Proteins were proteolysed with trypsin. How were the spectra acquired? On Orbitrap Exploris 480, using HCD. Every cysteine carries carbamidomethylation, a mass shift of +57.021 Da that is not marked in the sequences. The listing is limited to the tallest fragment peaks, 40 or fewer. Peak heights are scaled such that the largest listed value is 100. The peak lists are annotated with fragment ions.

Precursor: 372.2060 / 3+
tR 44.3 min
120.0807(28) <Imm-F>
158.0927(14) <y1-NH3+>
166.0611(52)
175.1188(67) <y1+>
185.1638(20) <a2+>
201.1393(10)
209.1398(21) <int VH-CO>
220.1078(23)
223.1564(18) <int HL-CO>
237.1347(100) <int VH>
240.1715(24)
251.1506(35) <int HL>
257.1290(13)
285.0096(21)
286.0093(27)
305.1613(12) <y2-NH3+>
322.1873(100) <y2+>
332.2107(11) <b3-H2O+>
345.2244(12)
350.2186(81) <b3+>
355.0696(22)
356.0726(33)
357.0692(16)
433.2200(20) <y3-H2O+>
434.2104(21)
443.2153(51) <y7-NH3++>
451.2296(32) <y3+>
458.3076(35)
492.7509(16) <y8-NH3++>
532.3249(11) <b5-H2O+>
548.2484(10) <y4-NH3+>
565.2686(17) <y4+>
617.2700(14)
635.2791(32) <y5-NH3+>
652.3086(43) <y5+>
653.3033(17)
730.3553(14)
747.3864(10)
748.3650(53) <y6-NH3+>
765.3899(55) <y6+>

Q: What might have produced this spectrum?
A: {"LVHLSNEFR": "firm"}

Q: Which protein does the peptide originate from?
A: Beta subunit of fatty acid synthetase (FAS1_2, A0ABP0B1J6, Sporothrix eucalyptigena), residues 1374 to 1382; the same sequence is also encoded elsewhere (other genes: 2).

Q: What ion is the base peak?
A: The ion y2+ gives the peak at m/z 322.1873; it corresponds to the last 2 residues (FR), charge 1+.

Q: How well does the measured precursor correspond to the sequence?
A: From the calculated m/z, 372.2050, an error of +2.8 ppm follows.